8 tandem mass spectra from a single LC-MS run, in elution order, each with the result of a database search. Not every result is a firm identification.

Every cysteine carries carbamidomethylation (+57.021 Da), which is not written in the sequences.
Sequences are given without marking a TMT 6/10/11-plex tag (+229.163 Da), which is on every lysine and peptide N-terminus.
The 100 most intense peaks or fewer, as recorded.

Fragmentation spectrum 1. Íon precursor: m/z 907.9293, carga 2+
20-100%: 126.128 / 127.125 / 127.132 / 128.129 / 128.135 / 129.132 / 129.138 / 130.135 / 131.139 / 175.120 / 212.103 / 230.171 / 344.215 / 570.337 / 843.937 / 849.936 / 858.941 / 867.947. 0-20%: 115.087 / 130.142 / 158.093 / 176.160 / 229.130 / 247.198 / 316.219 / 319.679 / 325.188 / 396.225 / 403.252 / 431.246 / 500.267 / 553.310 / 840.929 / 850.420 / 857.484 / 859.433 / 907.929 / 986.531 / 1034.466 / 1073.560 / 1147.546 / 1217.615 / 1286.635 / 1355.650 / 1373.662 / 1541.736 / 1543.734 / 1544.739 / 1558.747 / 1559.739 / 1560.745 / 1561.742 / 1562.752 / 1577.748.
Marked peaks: 175.12 is y1 | 570.34 is y5 | 857.48 is y8 | 986.53 is y9 | 1073.56 is y10 | 1217.62 is y12 | 344.22 is b1 | 431.25 is b2 | 158.09 is y1-NH3 | 229.13 is y2-NH3 | 553.31 is y5-NH3 | 1286.64 is y13-H3PO4 | 1373.66 is y14-H3PO4 | 500.27 is b3-H3PO4 | 1034.47 is b9-H3PO4 | 1147.55 is b10-H3PO4 | 316.22 is a1 | 403.25 is a2 | 858.94 is precursor-H3PO4^2 | 907.93 is precursor^2 | 212.10 is int. PN | 325.19 is int. LPN | 396.23 is int. PNLA | 230.17 is whole tag | 126.13 is tag reporter | 127.13 is tag reporter | 127.13 is tag reporter | 128.13 is tag reporter | 128.14 is tag reporter | 129.13 is tag reporter | 129.14 is tag reporter | 130.14 is tag reporter | 130.14 is tag reporter | 131.14 is tag reporter
Best match: NSS[+79.9663]GSSESSLPNLAR 0.95

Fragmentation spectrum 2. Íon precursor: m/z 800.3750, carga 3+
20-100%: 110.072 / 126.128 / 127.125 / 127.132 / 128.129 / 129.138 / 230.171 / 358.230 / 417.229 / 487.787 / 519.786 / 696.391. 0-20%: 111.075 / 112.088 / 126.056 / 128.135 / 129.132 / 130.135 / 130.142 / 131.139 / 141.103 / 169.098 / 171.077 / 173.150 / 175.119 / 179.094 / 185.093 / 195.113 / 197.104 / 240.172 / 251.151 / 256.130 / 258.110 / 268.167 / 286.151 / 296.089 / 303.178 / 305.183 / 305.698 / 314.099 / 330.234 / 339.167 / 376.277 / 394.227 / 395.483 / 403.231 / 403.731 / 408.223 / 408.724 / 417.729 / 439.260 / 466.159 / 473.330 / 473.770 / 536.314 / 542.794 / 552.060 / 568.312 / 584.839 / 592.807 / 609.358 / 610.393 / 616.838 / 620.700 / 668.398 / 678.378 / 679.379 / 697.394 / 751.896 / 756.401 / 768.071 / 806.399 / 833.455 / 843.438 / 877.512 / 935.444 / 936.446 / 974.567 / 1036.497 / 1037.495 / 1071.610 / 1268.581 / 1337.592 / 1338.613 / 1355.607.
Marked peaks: 175.12 is y1 | 303.18 is y2 | 806.40 is y7 | 935.44 is y8 | 1036.50 is y9 | 358.23 is b1 | 609.36 is b4 | 696.39 is b5 | 833.46 is b6 | 417.23 is b6^2 | 473.77 is b7^2 | 286.15 is y2-NH3 | 1268.58 is y11-H3PO4 | 1355.61 is y12-H3PO4 | 678.38 is b5-H2O | 408.22 is b6-H2O^2 | 330.23 is a1 | 668.40 is a5 | 195.11 is int. PP | 251.15 is int. HL | 258.11 is int. EQ | 339.17 is int. PPGS | 110.07 is Imm-H | 112.09 is Imm-R-NH3 | 230.17 is whole tag | 126.13 is tag reporter | 127.13 is tag reporter | 127.13 is tag reporter | 128.13 is tag reporter | 128.14 is tag reporter | 129.13 is tag reporter | 129.14 is tag reporter | 130.14 is tag reporter | 130.14 is tag reporter | 131.14 is tag reporter | 111.08 is Imm-H 13C | 417.73 is b6^2 13C | 679.38 is b5-H2O 13C | 697.39 is b5 13C | 936.45 is y8 13C | 1037.50 is y9 13C
Best match: QPPGSHLSS[+79.9663]YTESTSVEQR 0.70; else QPPGSHLS[+79.9663]SYTESTSVEQR 0.20; else QPPGSHLSSYT[+79.9663]ESTSVEQR 0.10
The fragments leave the site open.

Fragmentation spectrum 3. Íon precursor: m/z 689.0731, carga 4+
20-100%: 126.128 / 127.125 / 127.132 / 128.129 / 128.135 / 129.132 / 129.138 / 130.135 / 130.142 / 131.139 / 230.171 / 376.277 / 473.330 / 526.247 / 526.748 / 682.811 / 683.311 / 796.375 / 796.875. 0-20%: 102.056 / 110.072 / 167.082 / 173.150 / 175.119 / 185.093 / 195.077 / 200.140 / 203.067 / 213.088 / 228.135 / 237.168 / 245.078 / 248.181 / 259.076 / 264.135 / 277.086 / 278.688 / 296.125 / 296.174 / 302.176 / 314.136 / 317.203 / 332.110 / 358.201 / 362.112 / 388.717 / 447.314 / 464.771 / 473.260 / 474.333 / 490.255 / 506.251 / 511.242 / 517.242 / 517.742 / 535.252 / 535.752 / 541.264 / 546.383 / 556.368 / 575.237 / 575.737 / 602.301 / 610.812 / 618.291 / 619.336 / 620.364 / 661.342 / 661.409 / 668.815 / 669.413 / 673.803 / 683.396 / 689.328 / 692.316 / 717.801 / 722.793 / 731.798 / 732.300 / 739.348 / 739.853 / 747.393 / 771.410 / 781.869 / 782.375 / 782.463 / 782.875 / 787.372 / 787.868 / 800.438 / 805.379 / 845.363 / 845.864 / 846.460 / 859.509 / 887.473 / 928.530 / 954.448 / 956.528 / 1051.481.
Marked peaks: 376.28 is y1 | 473.33 is y2 | 237.17 is y2^2 | 620.36 is y3 | 317.20 is b1 | 575.24 is b7^2 | 731.80 is b10^2 | 845.36 is b12^2 | 556.37 is y3-CH4SO | 302.18 is y3-NH3^2 | 800.44 is y5-CH4SO | 887.47 is y6-CH4SO | 473.26 is b3-H3PO4 | 388.72 is b5-H3PO4^2 | 1051.48 is b7-H3PO4 | 526.25 is b7-H3PO4^2 | 618.29 is b9-H3PO4^2 | 682.81 is b10-H3PO4^2 | 722.79 is b10-H2O^2 | 739.35 is b11-H3PO4^2 | 796.38 is b12-H3PO4^2 | 296.13 is int. PSE-H2O | 314.14 is int. PSE | 332.11 is int. SDE | 541.26 is int. PSEIN | 102.06 is Imm-E | 230.17 is whole tag | 126.13 is tag reporter | 127.13 is tag reporter | 127.13 is tag reporter | 128.13 is tag reporter | 128.14 is tag reporter | 129.13 is tag reporter | 129.14 is tag reporter | 130.14 is tag reporter | 130.14 is tag reporter | 131.14 is tag reporter | 474.33 is y2 13C | 526.75 is b7-H3PO4^2 13C | 575.74 is b7^2 13C | 683.31 is b10-H3PO4^2 13C | 732.30 is b10^2 13C | 739.85 is b11-H3PO4^2 13C | 796.88 is b12-H3PO4^2 13C | 845.86 is b12^2 13C
Best match: SS[+79.9663]SFRCDPSEINISDEM[+15.9949]PK 0.50; else SSS[+79.9663]FRCDPSEINISDEM[+15.9949]PK 0.45
The fragments leave the site open.

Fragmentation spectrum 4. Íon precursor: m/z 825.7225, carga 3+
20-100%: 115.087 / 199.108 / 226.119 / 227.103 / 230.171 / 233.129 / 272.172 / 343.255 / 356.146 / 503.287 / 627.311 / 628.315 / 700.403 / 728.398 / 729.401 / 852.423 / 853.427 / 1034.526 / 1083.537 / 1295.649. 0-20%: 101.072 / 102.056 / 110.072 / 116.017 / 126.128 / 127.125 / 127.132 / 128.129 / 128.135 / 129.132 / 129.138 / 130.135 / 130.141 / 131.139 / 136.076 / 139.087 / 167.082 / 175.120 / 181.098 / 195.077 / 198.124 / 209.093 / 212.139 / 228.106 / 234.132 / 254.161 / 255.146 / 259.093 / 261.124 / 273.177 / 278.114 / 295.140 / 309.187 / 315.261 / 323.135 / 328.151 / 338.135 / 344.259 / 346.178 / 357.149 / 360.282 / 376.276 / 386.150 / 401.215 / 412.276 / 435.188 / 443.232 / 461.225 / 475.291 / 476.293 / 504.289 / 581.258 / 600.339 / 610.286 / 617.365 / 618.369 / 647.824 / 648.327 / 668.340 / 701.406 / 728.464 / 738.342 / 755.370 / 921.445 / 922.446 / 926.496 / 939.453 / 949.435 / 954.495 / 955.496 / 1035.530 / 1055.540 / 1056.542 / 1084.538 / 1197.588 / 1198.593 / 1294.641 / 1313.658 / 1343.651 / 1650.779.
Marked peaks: 175.12 is y1 | 272.17 is y2 | 401.22 is y3 | 627.31 is y5 | 755.37 is y6 | 852.42 is y7 | 343.26 is b1 | 503.29 is b2 | 600.34 is b3 | 728.40 is b4 | 954.50 is b6 | 1083.54 is b7 | 1343.65 is b9 | 254.16 is y2-H2O | 255.15 is y2-NH3 | 610.29 is y5-NH3 | 738.34 is y6-NH3 | 921.45 is y8-H3PO4 | 461.23 is y8-H3PO4^2 | 1034.53 is y9-H3PO4 | 1197.59 is y10-H3PO4 | 1294.64 is y11-H3PO4 | 647.82 is y11-H3PO4^2 | 315.26 is a1 | 475.29 is a2 | 700.40 is a4 | 926.50 is a6 | 1055.54 is a7 | 198.12 is int. PQ-CO | 199.11 is int. PE-CO | 209.09 is int. PE-H2O | 226.12 is int. PQ | 227.10 is int. PE | 233.13 is int. PY-CO | 259.09 is int. EE | 261.12 is int. PY | 338.14 is int. PEE-H2O | 356.15 is int. PEE | 386.15 is int. CPQ | 581.26 is int. PQPEE | 101.07 is Imm-Q | 102.06 is Imm-E | 136.08 is Imm-Y | 230.17 is whole tag | 126.13 is tag reporter | 127.13 is tag reporter | 127.13 is tag reporter | 128.13 is tag reporter | 128.14 is tag reporter | 129.13 is tag reporter | 129.14 is tag reporter | 130.14 is tag reporter | 130.14 is tag reporter | 131.14 is tag reporter | 228.11 is int. PE 13C | 234.13 is int. PY-CO 13C | 273.18 is y2 13C | 344.26 is b1 13C | 357.15 is int. PEE 13C | 476.29 is a2 13C | 504.29 is b2 13C | 628.32 is y5 13C | 648.33 is y11-H3PO4^2 13C | 701.41 is a4 13C | 729.40 is b4 13C | 853.43 is y7 13C | 922.45 is y8-H3PO4 13C | 955.50 is b6 13C | 1035.53 is y9-H3PO4 13C | 1056.54 is a7 13C | 1084.54 is b7 13C | 1198.59 is y10-H3PO4 13C
Best match: LCPQPEEPYLS[+79.9663]PQPEEPR 0.99

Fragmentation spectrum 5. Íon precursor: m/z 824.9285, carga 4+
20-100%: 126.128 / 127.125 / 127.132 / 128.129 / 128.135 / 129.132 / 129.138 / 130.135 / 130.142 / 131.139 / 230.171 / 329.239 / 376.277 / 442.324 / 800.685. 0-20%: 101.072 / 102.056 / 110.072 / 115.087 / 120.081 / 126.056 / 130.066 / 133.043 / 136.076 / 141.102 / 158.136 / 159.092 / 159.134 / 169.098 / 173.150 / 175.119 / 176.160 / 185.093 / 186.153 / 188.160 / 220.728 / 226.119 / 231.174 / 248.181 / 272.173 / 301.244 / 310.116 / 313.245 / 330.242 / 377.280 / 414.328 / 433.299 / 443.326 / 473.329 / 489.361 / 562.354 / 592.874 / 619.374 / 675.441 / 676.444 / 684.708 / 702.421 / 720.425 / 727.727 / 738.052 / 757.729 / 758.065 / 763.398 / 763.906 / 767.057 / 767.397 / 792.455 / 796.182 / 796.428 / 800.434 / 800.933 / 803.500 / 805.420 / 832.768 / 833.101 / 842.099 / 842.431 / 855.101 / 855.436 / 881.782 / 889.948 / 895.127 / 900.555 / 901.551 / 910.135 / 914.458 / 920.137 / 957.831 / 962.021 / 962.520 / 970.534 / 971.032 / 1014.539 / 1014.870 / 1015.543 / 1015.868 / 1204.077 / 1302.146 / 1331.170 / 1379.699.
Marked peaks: 376.28 is y1 | 489.36 is y2 | 675.44 is y3 | 803.50 is y4 | 900.56 is y5 | 329.24 is b1 | 442.32 is b2 | 720.43 is b9^2 | 301.24 is a1 | 414.33 is a2 | 800.43 is precursor-H3PO4^4 | 101.07 is Imm-Q | 102.06 is Imm-E | 133.04 is Imm-C(cam) | 159.09 is Imm-W | 230.17 is whole tag | 126.13 is tag reporter | 127.13 is tag reporter | 127.13 is tag reporter | 128.13 is tag reporter | 128.14 is tag reporter | 129.13 is tag reporter | 129.14 is tag reporter | 130.14 is tag reporter | 130.14 is tag reporter | 131.14 is tag reporter | 231.17 is whole tag 13C | 330.24 is b1 13C | 377.28 is y1 13C | 443.33 is b2 13C | 676.44 is y3 13C | 901.55 is y5 13C
Best match: VLPPSTEKEERSEECS[+79.9663]PQWLK 0.40; else VLPPSTEKEERS[+79.9663]EECSPQWLK 0.30; else VLPPS[+79.9663]TEKEERSEECSPQWLK 0.10; else VLPPST[+79.9663]EKEERSEECSPQWLK 0.05
The fragments leave the site open.

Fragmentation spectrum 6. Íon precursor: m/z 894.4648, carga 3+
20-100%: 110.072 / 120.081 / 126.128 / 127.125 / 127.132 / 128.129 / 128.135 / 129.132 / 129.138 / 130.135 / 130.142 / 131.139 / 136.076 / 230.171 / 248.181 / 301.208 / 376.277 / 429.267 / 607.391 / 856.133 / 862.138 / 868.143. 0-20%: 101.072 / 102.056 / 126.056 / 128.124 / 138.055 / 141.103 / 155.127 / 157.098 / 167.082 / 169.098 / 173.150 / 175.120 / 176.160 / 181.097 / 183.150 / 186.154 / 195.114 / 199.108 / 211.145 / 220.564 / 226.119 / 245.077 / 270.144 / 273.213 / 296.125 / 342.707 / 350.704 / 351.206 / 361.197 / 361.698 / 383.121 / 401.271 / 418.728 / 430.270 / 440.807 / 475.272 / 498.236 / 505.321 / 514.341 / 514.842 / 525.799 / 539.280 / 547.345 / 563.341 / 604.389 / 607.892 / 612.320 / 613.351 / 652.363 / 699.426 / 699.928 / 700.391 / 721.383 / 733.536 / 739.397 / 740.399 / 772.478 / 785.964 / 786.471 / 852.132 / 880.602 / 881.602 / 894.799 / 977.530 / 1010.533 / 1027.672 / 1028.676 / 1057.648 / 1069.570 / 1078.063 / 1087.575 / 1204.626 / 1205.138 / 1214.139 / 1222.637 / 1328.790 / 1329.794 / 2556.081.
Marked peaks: 376.28 is y1 | 733.54 is y2 | 880.60 is y3 | 440.81 is y3^2 | 1027.67 is y4 | 514.34 is y4^2 | 607.39 is y6^2 | 1328.79 is y7 | 785.96 is y9^2 | 301.21 is b1 | 429.27 is b2 | 613.35 is b4 | 700.39 is b5 | 1078.06 is y15-H3PO4^2 | 273.21 is a1 | 401.27 is a2 | 101.07 is Imm-Q | 102.06 is Imm-E | 120.08 is Imm-F | 230.17 is whole tag | 126.13 is tag reporter | 127.13 is tag reporter | 127.13 is tag reporter | 128.12 is tag reporter | 128.13 is tag reporter | 128.14 is tag reporter | 129.13 is tag reporter | 129.14 is tag reporter | 130.14 is tag reporter | 130.14 is tag reporter | 131.14 is tag reporter | 430.27 is b2 13C | 514.84 is y4^2 13C | 607.89 is y6^2 13C | 881.60 is y3 13C | 1028.68 is y4 13C | 1329.79 is y7 13C
Best match: AQPSSS[+79.9663]EDELDSVFFKK 0.85; else AQPSS[+79.9663]SEDELDSVFFKK 0.15
The fragments leave the site open.

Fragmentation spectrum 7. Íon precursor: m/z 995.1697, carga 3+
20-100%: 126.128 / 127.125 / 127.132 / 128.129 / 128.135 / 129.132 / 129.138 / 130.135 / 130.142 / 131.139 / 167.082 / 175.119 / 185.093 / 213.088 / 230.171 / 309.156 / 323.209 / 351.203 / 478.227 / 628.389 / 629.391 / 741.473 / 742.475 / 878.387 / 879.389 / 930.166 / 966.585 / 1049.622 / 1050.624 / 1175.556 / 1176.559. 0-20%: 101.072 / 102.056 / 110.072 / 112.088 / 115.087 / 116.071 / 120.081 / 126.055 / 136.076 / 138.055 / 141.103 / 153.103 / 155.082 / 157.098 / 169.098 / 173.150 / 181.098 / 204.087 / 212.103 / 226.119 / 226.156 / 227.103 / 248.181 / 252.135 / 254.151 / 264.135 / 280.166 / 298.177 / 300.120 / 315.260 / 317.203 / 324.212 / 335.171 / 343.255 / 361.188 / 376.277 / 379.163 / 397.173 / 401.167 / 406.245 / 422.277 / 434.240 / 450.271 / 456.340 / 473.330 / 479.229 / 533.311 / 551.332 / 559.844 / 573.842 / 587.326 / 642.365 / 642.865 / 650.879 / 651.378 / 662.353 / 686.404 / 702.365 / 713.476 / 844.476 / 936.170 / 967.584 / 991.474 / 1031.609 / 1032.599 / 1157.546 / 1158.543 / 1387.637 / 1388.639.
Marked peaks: 175.12 is y1 | 478.23 is y4 | 878.39 is y8 | 991.47 is y9 | 1175.56 is y11 | 1387.64 is y13 | 343.26 is b1 | 456.34 is b2 | 628.39 is b4 | 741.47 is b5 | 966.59 is b7 | 1157.55 is y11-H2O | 1049.62 is b8-H3PO4 | 315.26 is a1 | 713.48 is a5 | 155.08 is int. PG | 157.10 is int. GV | 167.08 is int. PS-H2O | 185.09 is int. PS | 213.09 is int. PD | 226.12 is int. PQ | 252.14 is int. PPG | 254.15 is int. PGV | 280.17 is int. PSL-H2O | 298.18 is int. PSL | 300.12 is int. DPS | 351.20 is int. PPGV | 397.17 is int. PDPS | 401.17 is int. PSTD | 450.27 is int. PPGVV | 101.07 is Imm-Q | 102.06 is Imm-E | 112.09 is Imm-R-NH3 | 230.17 is whole tag | 126.13 is tag reporter | 127.13 is tag reporter | 127.13 is tag reporter | 128.13 is tag reporter | 128.14 is tag reporter | 129.13 is tag reporter | 129.14 is tag reporter | 130.14 is tag reporter | 130.14 is tag reporter | 131.14 is tag reporter | 479.23 is y4 13C | 629.39 is b4 13C | 742.48 is b5 13C | 879.39 is y8 13C | 967.58 is b7 13C | 1050.62 is b8-H3PO4 13C | 1158.54 is y11-H2O 13C | 1176.56 is y11 13C | 1388.64 is y13 13C
Best match: LIGDLPQT[+79.9663]PPGVVPDPSLPSTDSSER 0.99

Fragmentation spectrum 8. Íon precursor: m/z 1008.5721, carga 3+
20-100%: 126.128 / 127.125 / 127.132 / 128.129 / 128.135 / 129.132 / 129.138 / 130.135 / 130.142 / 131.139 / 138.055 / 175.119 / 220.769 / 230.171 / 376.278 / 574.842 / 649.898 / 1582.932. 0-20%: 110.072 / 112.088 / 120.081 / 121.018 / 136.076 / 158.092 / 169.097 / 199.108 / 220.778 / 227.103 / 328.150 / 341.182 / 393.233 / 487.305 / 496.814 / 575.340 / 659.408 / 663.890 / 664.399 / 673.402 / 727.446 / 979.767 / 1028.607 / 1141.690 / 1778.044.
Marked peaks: 175.12 is y1 | 727.45 is y7 | 1028.61 is y10 | 1141.69 is y11 | 1778.04 is y17 | 393.23 is b1 | 496.81 is b4^2 | 158.09 is y1-NH3 | 574.84 is b6-H3PO4^2 | 328.15 is int. PET | 341.18 is int. TPAA | 112.09 is Imm-R-NH3 | 136.08 is Imm-Y | 230.17 is whole tag | 126.13 is tag reporter | 127.13 is tag reporter | 127.13 is tag reporter | 128.13 is tag reporter | 128.14 is tag reporter | 129.13 is tag reporter | 129.14 is tag reporter | 130.14 is tag reporter | 130.14 is tag reporter | 131.14 is tag reporter | 575.34 is b6-H3PO4^2 13C
Best match: YIEKSS[+79.9663]PVPETILTVTPAATVLR 0.85; else YIEKS[+79.9663]SPVPETILTVTPAATVLR 0.05
The fragments leave the site open.

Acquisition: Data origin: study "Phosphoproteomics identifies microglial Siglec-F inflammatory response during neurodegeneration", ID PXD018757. The biological material was derived from Mus musculus. Phosphoproteomics of mouse models of neurodegeneration (CK-p25, 5XFAD, Tau P301S) in hippocampus and cortex, compared with wild-type or control mice. TMT-multiplexed peptides were enriched for phosphotyrosine, MAPK/CDK substrate motifs or global phosphopeptides. Urea lysis, trypsin digestion, TMT 6/10-plex labelling, pTyr IP plus IMAC, pSer/pThr motif IP, high-pH fractionation, Fe-NTA; nanoLC-MS/MS on Q Exactive Plus/HF-X Orbitrap, HCD. Sample conditions: method: TMT labelled, phosphopeptide enrichment, LC-MS/MS. The proteins had been digested by trypsin. Fragment ions were generated by HCD.